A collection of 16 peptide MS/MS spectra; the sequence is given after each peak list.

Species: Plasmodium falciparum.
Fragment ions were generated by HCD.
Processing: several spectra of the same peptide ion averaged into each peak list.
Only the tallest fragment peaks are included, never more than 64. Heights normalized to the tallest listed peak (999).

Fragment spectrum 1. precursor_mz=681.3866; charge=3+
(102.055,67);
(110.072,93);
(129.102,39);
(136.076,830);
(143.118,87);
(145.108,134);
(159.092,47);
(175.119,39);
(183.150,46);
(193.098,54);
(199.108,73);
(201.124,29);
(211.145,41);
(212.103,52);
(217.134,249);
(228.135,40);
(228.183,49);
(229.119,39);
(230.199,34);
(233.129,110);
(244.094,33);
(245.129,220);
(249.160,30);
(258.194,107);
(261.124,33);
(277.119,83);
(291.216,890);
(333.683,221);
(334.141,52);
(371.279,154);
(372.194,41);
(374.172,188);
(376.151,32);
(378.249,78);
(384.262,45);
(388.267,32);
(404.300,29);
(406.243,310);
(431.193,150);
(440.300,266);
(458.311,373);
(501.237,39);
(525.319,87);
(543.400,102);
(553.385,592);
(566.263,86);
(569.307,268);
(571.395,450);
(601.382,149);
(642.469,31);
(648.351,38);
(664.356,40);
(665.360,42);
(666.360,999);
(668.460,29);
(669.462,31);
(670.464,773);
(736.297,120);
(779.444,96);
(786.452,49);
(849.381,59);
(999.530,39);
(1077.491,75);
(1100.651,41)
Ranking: {"[+144.1021]-LISIVPFEGYLPYDK[+144.1021]": "99%"}
Ion assignments: y1 +K[+144.1021] (291.216), y2 +D (406.243), y3 +Y (569.307), y4 +P (666.360), y4++ (333.683), y5 +L (779.444), y7 +GY (999.530), b1 +[+144.1021]-L (258.194), b2 +I (371.279), b3 +S (458.311), b4 +I (571.395), b5 +V (670.464), b9 (1100.651), y4-H2O (648.351), b3-H2O (440.300), b4-H2O (553.385), a1 (230.199), a4 (543.400), a5 (642.469), internal LP-CO (183.150), internal IS (201.124), internal LP (211.145), internal PF-CO (217.134), internal PY-CO (233.129), internal PF (245.129), internal PY (261.124), internal FE (277.119), internal FEG (334.141), internal PFE (374.172), internal PYD (376.151), internal PFEG (431.193), E immonium (102.055), Y immonium (136.076), whole tag (145.108)

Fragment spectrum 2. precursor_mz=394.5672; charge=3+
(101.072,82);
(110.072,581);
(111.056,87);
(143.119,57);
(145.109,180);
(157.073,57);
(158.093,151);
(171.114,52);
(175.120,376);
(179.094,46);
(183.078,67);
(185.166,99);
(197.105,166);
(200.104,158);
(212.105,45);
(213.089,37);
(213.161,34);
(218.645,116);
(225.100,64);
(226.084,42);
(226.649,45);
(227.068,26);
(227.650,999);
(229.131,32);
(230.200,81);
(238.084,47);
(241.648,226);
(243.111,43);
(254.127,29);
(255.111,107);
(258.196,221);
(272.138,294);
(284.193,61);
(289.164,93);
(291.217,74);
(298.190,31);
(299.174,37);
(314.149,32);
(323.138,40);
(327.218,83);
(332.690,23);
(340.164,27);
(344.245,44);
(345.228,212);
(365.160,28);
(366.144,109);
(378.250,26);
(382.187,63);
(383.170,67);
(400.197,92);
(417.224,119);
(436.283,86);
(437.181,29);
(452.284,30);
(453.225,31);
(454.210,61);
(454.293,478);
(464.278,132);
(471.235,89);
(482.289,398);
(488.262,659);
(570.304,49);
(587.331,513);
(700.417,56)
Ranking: {"[+144.1021]-LSHIVAQNR": "99%"}
Ion assignments: y1 +R (175.120), y2 +N (289.164), y3 +Q (417.224), y4 +A (488.262), y5 +V (587.331), y6 +I (700.417), b1 +[+144.1021]-L (258.196), b2 +S (345.228), b3 +H (482.289), b3++ (241.648), b4++ +I (298.190), y1-NH3 (158.093), y2-NH3 (272.138), y3-NH3 (400.197), y4-NH3 (471.235), y5-NH3 (570.304), b2-H2O (327.218), b3-H2O (464.278), a1 (230.200), a3 (454.293), internal VA-CO (143.119), internal VA (171.114), internal IV-CO (185.166), internal SH-CO (197.105), internal AQ (200.104), internal IV (213.161), internal SH (225.100), internal QN (243.111), internal VAQ (299.174), internal AQN (314.149), Q immonium (101.072), H immonium (110.072), whole tag (145.109)

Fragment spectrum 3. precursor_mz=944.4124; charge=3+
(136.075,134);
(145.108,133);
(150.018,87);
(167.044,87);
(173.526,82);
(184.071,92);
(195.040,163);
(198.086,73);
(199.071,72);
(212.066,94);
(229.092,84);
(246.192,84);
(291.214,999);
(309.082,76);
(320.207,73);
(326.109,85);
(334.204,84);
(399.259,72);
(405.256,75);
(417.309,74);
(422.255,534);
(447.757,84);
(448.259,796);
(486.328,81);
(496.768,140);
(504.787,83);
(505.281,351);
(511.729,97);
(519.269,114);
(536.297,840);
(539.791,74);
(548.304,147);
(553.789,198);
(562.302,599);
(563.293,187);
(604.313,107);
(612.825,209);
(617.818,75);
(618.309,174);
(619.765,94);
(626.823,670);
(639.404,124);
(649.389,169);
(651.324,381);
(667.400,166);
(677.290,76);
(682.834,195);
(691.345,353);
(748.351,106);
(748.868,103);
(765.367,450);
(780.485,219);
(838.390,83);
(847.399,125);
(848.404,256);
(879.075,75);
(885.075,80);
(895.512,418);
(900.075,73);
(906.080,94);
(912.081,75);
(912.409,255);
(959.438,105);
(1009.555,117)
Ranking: {"[+144.1021]-K[+144.1021]SYLDNNEENS[+79.9663]EQM[+15.9949]NDNMK[+144.1021]": "99%"}
Ion assignments: y1 +K[+144.1021] (291.214), y2 +M (422.255), y3 +N (536.297), y4 +D (651.324), y5 +N (765.367), y6 +M[+15.9949] (912.409), b1 +[+144.1021]-K[+144.1021] (417.309), b3 +SY (667.400), b3++ (334.204), b4 +L (780.485), b5 +D (895.512), b5++ (448.259), b6 +N (1009.555), b6++ (505.281), b7++ +N (562.302), b8++ +E (626.823), b9++ +E (691.345), y3-NH3 (519.269), y6-CH4SO (848.404), y7-H2O++ (511.729), y9-H3PO4++ (619.765), b2-H2O (486.328), b3-H2O (649.389), b6-NH3++ (496.768), b7-NH3++ (553.789), b8-H2O++ (617.818), b8-NH3++ (618.309), b9-NH3++ (682.834), b12-H3PO4++ (847.399), a3 (639.404), internal NN (229.092), Y immonium (136.075), whole tag (145.108)

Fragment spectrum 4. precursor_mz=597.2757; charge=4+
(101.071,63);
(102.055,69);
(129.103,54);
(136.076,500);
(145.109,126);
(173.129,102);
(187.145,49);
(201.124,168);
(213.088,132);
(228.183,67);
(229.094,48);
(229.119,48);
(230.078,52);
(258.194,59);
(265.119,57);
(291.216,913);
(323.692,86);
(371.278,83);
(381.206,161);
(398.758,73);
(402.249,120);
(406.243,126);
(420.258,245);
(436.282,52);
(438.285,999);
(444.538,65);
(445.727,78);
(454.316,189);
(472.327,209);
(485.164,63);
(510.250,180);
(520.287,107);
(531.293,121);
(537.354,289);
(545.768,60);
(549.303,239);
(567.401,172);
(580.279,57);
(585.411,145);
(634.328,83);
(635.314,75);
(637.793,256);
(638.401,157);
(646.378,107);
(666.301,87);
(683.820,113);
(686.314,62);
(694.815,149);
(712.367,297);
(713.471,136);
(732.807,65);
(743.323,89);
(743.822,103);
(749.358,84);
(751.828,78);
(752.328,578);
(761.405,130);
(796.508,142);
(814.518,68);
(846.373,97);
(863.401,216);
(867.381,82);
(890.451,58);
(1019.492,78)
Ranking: {"[+144.1021]-K[+144.1021]NDDEEAS[+79.9663]DGGDFTVFK[+144.1021]": "99%"}
Ion assignments: y1 +K[+144.1021] (291.216), y2 +F (438.285), y3 +V (537.354), y4 +T (638.401), b3 +[+144.1021]-K[+144.1021]ND (646.378), b3++ (323.692), b4 +D (761.405), b4++ (381.206), b5 +E (890.451), b5++ (445.727), b6 +E (1019.492), b6++ (510.250), b7++ +A (545.768), y11-H3PO4++ (635.314), b8-H3PO4++ (580.279), b9-H3PO4++ (637.793), b10-H3PO4++ (666.301), b11-H3PO4++ (694.815), b12-H3PO4++ (752.328), internal TV-CO (173.129), internal TV (201.124), internal ND (230.078), E immonium (102.055), whole tag (145.109)

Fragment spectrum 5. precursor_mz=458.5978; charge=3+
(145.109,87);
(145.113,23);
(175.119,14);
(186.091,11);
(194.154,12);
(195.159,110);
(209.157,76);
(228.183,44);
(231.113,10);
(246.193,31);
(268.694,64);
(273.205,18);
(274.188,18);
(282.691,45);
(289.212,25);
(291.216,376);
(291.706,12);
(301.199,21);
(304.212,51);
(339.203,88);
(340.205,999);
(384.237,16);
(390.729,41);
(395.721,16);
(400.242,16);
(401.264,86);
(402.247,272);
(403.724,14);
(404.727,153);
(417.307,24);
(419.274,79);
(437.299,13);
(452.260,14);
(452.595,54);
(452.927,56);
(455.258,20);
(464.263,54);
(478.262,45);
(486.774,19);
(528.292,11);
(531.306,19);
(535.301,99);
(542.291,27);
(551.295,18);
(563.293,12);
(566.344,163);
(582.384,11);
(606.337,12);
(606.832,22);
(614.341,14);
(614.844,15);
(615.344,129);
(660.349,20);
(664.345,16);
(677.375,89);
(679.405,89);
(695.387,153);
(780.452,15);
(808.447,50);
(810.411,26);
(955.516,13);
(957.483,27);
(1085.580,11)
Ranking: {"[+144.1021]-K[+144.1021]FDEFQK[+144.1021]": "99%"}
Ion assignments: y1 +K[+144.1021] (291.216), y2 +Q (419.274), y3 +F (566.344), y4 +E (695.387), y5 +D (810.411), y6 +F (957.483), b1 +[+144.1021]-K[+144.1021] (417.307), b1++ (209.157), b2++ +F (282.691), b3 +D (679.405), b3++ (340.205), b4 +E (808.447), b4++ (404.727), b5 +F (955.516), b5++ (478.262), b6++ +Q (542.291), y1-H2O (273.205), y1-NH3 (274.188), y2-H2O (401.264), y2-NH3 (402.247), y4-H2O (677.375), b4-H2O++ (395.721), a4 (780.452), p-H2O+++ (452.595), p-NH3+++ (452.927), whole tag (145.109)

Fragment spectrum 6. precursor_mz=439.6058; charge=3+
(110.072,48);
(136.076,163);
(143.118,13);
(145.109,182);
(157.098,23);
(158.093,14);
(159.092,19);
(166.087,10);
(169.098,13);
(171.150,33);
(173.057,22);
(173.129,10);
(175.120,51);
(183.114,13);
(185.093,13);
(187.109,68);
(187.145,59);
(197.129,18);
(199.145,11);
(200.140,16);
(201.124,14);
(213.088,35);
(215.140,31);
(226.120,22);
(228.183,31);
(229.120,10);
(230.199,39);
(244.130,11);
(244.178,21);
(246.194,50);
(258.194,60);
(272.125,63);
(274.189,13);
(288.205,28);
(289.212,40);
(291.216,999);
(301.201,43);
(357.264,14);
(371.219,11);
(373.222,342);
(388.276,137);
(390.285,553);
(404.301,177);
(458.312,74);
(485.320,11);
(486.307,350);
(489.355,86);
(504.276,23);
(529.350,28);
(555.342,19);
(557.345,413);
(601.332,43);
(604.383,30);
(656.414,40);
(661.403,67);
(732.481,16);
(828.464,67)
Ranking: {"[+144.1021]-IDLAVGDVVK[+144.1021]": "99%"}
Ion assignments: y1 +K[+144.1021] (291.216), y2 +V (390.285), y3 +V (489.355), y4 +D (604.383), y5 +G (661.403), b1 +[+144.1021]-I (258.194), b2 +D (373.222), b3 +L (486.307), b4 +A (557.345), b5 +V (656.414), b7 +GD (828.464), y1-NH3 (274.189), a1 (230.199), a3 (458.312), a4 (529.350), internal VG (157.098), internal VV-CO (171.150), internal GD (173.057), internal VV (199.145), internal DL-CO (201.124), internal DL (229.120), internal VGD (272.125), whole tag (145.109)

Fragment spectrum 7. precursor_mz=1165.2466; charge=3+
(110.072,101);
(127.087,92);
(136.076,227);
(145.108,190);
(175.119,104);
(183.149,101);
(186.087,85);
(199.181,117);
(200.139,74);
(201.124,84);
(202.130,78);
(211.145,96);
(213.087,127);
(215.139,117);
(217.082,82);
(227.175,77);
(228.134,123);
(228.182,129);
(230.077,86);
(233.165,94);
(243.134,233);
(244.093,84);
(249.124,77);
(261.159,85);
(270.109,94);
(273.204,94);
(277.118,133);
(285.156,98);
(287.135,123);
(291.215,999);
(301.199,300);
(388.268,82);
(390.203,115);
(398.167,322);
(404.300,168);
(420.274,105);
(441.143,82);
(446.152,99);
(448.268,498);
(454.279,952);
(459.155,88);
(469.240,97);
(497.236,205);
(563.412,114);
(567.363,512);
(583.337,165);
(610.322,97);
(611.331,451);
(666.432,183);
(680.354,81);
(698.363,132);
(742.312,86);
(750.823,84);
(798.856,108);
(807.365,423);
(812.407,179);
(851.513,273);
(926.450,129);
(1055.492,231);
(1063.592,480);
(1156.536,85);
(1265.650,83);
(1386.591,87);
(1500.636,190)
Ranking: {"[+144.1021]-GVFYSNNETDDNIIEFLISDPDGQVIYK[+144.1021]": "99%"}
Ion assignments: y1 +K[+144.1021] (291.215), y2 +Y (454.279), y3 +I (567.363), y4 +V (666.432), y6 +GQ (851.513), y8 +PD (1063.592), y10 +SD (1265.650), b1 +[+144.1021]-G (202.130), b2 +V (301.199), b3 +F (448.268), b4 +Y (611.331), b5 +S (698.363), b6 +N (812.407), b7 +N (926.450), b8 +E (1055.492), b9 +T (1156.536), b11 +DD (1386.591), b12 +N (1500.636), b5-H2O (680.354), a2 (273.204), a3 (420.274), a4 (583.337), internal GQ (186.087), internal II-CO (199.181), internal NI-CO (200.139), internal IS (201.124), internal DP (213.087), internal IE-CO (215.139), internal TD (217.082), internal II (227.175), internal NI (228.134), internal DN (230.077), internal FL-CO (233.165), internal IE (243.134), internal NE (244.093), internal EF-CO (249.124), internal FL (261.159), internal PDG (270.109), internal EF (277.118), internal GQV (285.156), internal IEF (390.203), internal FYS (398.167), internal TDDN (446.152), internal VFYS (497.236), internal PDGQVI (610.322), Y immonium (136.076), whole tag (145.108)

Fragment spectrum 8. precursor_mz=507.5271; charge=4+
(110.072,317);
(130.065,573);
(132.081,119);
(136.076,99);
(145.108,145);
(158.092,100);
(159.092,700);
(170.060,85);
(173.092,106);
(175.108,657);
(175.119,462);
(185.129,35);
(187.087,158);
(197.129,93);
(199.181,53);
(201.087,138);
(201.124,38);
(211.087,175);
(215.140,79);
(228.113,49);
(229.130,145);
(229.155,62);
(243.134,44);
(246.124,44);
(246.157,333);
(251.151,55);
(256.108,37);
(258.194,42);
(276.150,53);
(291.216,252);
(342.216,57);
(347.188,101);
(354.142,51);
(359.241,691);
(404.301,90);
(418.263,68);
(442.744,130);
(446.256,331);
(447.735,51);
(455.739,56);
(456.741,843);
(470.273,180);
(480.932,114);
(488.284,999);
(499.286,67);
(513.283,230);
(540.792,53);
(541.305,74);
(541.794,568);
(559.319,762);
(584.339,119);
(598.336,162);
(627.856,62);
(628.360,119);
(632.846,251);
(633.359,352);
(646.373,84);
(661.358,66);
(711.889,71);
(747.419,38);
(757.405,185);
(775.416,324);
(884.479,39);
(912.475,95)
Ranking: {"[+144.1021]-MAVISEHLGLSWAELAR": "99%"}
Ion assignments: y1 +R (175.119), y2 +A (246.157), y3 +L (359.241), y4 +E (488.284), b1 +[+144.1021]-M (276.150), b2 +A (347.188), b3 +V (446.256), b5 +IS (646.373), b6 +E (775.416), b7 +H (912.475), b7++ (456.741), b8++ +L (513.283), b9++ +G (541.794), b10++ +L (598.336), y1-NH3 (158.092), y2-NH3 (229.130), y3-NH3 (342.216), y4-H2O (470.273), y5-H2O (541.305), b5-H2O (628.360), b6-H2O (757.405), b7-H2O++ (447.735), b11-H2O++ (632.846), a3 (418.263), a6 (747.419), a7 (884.479), internal AE-CO (173.092), internal LA (185.129), internal AE (201.087), internal IS (201.124), internal EL-CO (215.140), internal EL (243.134), internal HL (251.151), internal SEH (354.142), H immonium (110.072), W immonium (159.092), whole tag (145.108), b11-H2O++ isotope (633.359)

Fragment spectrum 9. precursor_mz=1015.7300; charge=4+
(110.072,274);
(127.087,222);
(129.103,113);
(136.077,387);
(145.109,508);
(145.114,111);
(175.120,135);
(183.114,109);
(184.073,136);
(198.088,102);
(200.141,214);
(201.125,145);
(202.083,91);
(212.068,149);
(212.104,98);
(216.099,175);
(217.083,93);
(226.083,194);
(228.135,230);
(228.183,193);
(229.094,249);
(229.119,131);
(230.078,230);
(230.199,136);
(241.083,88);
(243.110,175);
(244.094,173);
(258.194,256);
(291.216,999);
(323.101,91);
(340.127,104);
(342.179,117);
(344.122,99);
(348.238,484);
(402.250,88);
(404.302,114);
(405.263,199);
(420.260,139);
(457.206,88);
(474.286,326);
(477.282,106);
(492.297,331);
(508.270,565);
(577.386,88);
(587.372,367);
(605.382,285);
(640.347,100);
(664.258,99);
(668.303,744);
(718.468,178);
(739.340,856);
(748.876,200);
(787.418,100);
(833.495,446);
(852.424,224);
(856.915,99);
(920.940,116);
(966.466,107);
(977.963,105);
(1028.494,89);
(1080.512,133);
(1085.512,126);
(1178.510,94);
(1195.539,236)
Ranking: {"[+144.1021]-LFSLLDMC[+57.0215]TRNSEQNTNLNQNNIDNNLAC[+57.0215]C[+57.0215]GK[+144.1021]": "90%"}
Ion assignments: y1 +K[+144.1021] (291.216), y2 +G (348.238), y3 +C[+57.0215] (508.270), y4 +C[+57.0215] (668.303), y5 +A (739.340), y6 +L (852.424), y7 +N (966.466), y8 +N (1080.512), y9 +D (1195.539), b1 +[+144.1021]-L (258.194), b2 +F (405.263), b3 +S (492.297), b4 +L (605.382), b5 +L (718.468), b6 +D (833.495), y9-NH3 (1178.510), b3-H2O (474.286), b4-H2O (587.372), a1 (230.199), a4 (577.386), internal SL-H2O (183.114), internal NS-H2O (184.073), internal NT-H2O (198.088), internal NL-CO (200.141), internal SL (201.125), internal NS (202.083), internal NT (216.099), internal SE (217.083), internal NL (228.135), internal NN (229.094), internal LD (229.119), internal DN (230.078), internal QN (243.110), internal NLN (342.179), internal DNN (344.122), internal NNID (457.206), whole tag (145.109)

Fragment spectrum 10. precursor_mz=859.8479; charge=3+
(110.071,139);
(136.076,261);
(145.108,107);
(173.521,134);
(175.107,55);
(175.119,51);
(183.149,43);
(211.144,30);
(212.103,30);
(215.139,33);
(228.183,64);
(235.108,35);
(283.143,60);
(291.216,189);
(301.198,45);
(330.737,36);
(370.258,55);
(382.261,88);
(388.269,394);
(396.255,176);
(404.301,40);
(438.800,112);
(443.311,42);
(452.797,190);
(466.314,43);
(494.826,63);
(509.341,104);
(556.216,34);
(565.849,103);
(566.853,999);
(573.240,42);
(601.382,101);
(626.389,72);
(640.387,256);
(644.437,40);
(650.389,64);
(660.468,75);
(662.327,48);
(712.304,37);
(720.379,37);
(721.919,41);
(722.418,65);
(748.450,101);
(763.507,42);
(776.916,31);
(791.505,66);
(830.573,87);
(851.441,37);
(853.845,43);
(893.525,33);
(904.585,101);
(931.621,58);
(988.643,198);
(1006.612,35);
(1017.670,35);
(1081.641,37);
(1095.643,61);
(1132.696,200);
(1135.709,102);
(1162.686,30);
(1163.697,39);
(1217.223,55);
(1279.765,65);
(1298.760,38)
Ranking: {"[+144.1021]-IK[+144.1021]NFLLDFYFGTGLK[+144.1021]PK[+144.1021]": "99%"}
Ion assignments: y1 +K[+144.1021] (291.216), y2 +P (388.269), y3 +K[+144.1021] (660.468), y3++ (330.737), y5 +GL (830.573), y6 +T (931.621), y6++ (466.314), y7 +G (988.643), y7++ (494.826), y8 +F (1135.709), b3 +[+144.1021]-IK[+144.1021]N (644.437), b4 +F (791.505), b4++ (396.255), b5 +L (904.585), b5++ (452.797), b6 +L (1017.670), b6++ (509.341), b7 +D (1132.696), b7++ (566.853), b8 +F (1279.765), b8++ (640.387), b9++ +Y (721.919), b15++ (1095.643), y2-H2O (370.258), a4 (763.507), p-H2O+++ (853.845), internal GLK[+144.1021] (443.311), internal DFYF (573.240), Y immonium (136.076), whole tag (145.108), b9++ isotope (722.418)

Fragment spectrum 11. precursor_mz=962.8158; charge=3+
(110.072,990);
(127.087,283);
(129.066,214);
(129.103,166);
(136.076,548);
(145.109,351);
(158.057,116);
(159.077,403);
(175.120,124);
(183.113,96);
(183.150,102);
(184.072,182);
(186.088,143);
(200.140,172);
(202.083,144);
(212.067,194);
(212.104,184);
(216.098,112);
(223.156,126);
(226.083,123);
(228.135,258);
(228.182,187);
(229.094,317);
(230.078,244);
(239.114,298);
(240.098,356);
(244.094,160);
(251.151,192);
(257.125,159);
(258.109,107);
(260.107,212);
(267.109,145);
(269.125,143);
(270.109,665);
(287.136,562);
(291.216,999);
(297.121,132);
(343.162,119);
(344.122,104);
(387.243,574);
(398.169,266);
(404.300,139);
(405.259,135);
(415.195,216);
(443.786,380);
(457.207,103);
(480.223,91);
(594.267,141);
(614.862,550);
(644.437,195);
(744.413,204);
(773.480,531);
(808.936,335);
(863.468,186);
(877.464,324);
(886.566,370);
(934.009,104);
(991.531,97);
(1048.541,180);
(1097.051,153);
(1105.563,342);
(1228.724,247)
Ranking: {"[+144.1021]-LK[+144.1021]NEILNDMQEHLNDNLMQQGT": "90%"}
Ion assignments: b3 +[+144.1021]-LK[+144.1021]N (644.437), b4 +E (773.480), b4++ (387.243), b5 +I (886.566), b5++ (443.786), b8 +LND (1228.724), b8++ (614.862), b10++ +MQ (744.413), b11++ +E (808.936), b12++ +H (877.464), b13++ +L (934.009), b15++ +ND (1048.541), b16++ +N (1105.563), y2-H2O (159.077), y3-H2O (287.136), y4-H2O (415.195), b16-NH3++ (1097.051), internal QG (186.088), internal LN-CO (200.140), internal ND-CO (202.083), internal NE-CO (216.098), internal HL-CO (223.156), internal NE-H2O (226.083), internal LN (228.135), internal ND (230.078), internal EH-CO (239.114), internal QE-H2O (240.098), internal NE (244.094), internal HL (251.151), internal QQ (257.125), internal QE (258.109), internal MQ (260.107), internal EH (267.109), internal LND (343.162), internal NDN (344.122), internal LNDN (457.207), internal HLND (480.223), H immonium (110.072), whole tag (145.109)

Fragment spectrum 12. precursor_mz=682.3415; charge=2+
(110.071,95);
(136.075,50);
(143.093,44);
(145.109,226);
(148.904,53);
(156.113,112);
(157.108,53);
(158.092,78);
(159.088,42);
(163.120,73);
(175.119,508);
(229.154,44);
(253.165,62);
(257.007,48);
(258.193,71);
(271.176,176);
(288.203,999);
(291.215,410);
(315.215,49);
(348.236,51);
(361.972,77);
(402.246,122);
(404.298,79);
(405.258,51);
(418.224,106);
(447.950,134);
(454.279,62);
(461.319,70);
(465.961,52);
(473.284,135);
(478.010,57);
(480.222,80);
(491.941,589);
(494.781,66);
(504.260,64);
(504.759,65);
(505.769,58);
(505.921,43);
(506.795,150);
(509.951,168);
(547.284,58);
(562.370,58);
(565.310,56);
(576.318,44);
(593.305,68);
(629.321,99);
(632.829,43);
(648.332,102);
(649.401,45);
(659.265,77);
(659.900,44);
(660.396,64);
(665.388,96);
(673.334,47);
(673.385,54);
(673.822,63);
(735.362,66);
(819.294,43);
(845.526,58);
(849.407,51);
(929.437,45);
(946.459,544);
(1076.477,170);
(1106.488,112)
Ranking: {"[+144.1021]-LC[+57.0215]PNSTGSDIR": "99%"}
Ion assignments: y1 +R (175.119), y2 +I (288.203), y5 +GSD (547.284), y6 +T (648.332), y7 +S (735.362), y8 +N (849.407), y9 +P (946.459), y10 +C[+57.0215] (1106.488), b1 +[+144.1021]-L (258.193), b2 +C[+57.0215] (418.224), b4 +PN (629.321), b9 (1076.477), y1-H2O (157.108), y1-NH3 (158.092), y2-NH3 (271.176), y9-NH3 (929.437), p-H2O++ (673.334), p-NH3++ (673.822), whole tag (145.109)

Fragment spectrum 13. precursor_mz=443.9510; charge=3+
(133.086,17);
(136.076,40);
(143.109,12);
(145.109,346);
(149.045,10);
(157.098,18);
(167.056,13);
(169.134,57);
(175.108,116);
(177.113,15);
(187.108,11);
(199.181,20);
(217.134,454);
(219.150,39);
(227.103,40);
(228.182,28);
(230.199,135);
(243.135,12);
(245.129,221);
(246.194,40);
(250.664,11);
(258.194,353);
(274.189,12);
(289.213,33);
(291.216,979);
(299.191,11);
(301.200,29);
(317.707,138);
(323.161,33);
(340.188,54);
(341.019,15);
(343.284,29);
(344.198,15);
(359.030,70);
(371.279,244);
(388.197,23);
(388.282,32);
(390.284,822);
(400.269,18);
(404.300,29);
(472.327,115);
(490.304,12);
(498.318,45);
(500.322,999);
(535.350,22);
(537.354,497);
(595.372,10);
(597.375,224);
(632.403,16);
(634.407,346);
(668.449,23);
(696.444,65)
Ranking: {"[+144.1021]-LLEPVPFVK[+144.1021]": "99%"}
Ion assignments: y1 +K[+144.1021] (291.216), y2 +V (390.284), y3 +F (537.354), y4 +P (634.407), y4++ (317.707), b1 +[+144.1021]-L (258.194), b2 +L (371.279), b3 +E (500.322), b4 +P (597.375), b5 +V (696.444), y1-NH3 (274.189), a1 (230.199), a2 (343.284), a3 (472.327), a5 (668.449), internal PF-CO (217.134), internal EP (227.103), internal LE (243.135), internal PF (245.129), internal LEP (340.188), internal VPF (344.198), whole tag (145.109)

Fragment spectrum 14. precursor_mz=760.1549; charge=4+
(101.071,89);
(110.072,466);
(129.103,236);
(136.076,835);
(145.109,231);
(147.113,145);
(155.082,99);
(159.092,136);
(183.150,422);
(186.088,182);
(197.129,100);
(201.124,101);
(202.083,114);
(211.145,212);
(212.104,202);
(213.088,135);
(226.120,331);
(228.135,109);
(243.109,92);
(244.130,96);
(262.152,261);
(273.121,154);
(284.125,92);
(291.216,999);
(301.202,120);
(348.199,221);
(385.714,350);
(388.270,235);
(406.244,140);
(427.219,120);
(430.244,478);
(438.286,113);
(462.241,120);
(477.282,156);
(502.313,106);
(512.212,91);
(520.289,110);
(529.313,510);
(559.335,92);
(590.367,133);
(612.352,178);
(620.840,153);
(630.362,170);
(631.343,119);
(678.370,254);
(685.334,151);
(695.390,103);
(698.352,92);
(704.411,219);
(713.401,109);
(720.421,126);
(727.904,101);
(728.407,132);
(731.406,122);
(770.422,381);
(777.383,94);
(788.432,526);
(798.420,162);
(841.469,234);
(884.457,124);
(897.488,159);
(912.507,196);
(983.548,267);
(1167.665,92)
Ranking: {"[+144.1021]-GVEVTTGPLGQGASNAVGMAIAAHNLADK[+144.1021]": "99%"}
Ion assignments: y1 +K[+144.1021] (291.216), y2 +D (406.244), y3 +A (477.282), y4 +L (590.367), y5 +N (704.411), y6 +H (841.469), y7 +A (912.507), y8 +A (983.548), y10 +AI (1167.665), y12++ +GM (678.370), y13++ +V (727.904), b2 +[+144.1021]-GV (301.202), b3 +E (430.244), b4 +V (529.313), b5 +T (630.362), b6 +T (731.406), b7 +G (788.432), b5-H2O (612.352), b6-H2O (713.401), b7-H2O (770.422), internal GP (155.082), internal PL-CO (183.150), internal GQ (186.088), internal VT (201.124), internal SN (202.083), internal PL (211.145), internal NL (228.135), internal GQG (243.109), internal ASN (273.121), Q immonium (101.071), H immonium (110.072), whole tag (145.109), y13++ isotope (728.407)

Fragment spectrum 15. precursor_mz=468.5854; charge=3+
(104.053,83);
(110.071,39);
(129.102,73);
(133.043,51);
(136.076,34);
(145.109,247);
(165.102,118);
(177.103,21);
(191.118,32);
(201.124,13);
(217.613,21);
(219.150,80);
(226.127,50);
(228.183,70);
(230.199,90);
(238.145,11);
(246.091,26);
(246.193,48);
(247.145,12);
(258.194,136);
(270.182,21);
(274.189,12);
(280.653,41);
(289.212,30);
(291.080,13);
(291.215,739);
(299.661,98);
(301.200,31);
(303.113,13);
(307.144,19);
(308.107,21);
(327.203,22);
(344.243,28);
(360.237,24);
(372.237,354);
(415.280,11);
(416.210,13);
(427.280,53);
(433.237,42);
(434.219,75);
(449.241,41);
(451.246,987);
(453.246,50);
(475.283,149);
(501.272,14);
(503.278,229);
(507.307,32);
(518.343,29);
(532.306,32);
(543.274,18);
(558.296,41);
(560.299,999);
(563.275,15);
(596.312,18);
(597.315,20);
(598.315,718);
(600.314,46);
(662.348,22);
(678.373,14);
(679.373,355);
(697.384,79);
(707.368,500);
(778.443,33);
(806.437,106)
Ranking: {"[+144.1021]-LNMGFVFC[+57.0215]K[+144.1021]": "99%"}
Ion assignments: y1 +K[+144.1021] (291.215), y2 +C[+57.0215] (451.246), y2++ (226.127), y3 +F (598.315), y3++ (299.661), y4 +V (697.384), b1 +[+144.1021]-L (258.194), b2 +N (372.237), b3 +M (503.278), b4 +G (560.299), b5 +F (707.368), b6 +V (806.437), y1-NH3 (274.189), y2-H2O (433.237), y2-NH3 (434.219), y2-NH3++ (217.613), y4-H2O (679.373), b4-NH3 (543.274), a1 (230.199), a2 (344.243), a3 (475.283), a4 (532.306), a6 (778.443), internal FV-CO (219.150), internal NM (246.091), internal FV (247.145), internal NMG (303.113), internal FC[+57.0215] (308.107), M immonium (104.053), C(cam) immonium (133.043), whole tag (145.109)

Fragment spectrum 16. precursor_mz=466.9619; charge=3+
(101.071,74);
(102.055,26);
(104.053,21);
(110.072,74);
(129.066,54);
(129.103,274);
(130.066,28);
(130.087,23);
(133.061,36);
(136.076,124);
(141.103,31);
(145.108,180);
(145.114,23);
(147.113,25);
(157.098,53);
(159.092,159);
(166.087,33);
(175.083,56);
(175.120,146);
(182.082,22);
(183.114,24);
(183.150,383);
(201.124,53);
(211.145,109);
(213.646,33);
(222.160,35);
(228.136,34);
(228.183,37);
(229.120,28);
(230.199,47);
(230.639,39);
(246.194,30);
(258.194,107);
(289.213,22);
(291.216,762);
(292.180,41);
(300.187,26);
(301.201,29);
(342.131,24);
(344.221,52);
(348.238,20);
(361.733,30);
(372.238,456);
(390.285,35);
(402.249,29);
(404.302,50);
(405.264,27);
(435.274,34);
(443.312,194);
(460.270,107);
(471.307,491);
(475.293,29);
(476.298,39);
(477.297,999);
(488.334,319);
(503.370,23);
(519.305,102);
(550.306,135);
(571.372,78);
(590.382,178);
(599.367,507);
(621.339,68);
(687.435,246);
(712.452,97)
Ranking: {"[+144.1021]-INVQLPIWK[+144.1021]": "99%"}
Ion assignments: y1 +K[+144.1021] (291.216), y2 +W (477.297), y3 +I (590.382), y4 +P (687.435), y4++ (344.221), b1 +[+144.1021]-I (258.194), b2 +N (372.238), b3 +V (471.307), b4 +Q (599.367), b5 +L (712.452), y2-NH3 (460.270), y2-NH3++ (230.639), a1 (230.199), a3 (443.312), a4 (571.372), internal LP-CO (183.150), internal LP (211.145), internal VQ (228.136), Q immonium (101.071), W immonium (159.092), whole tag (145.108)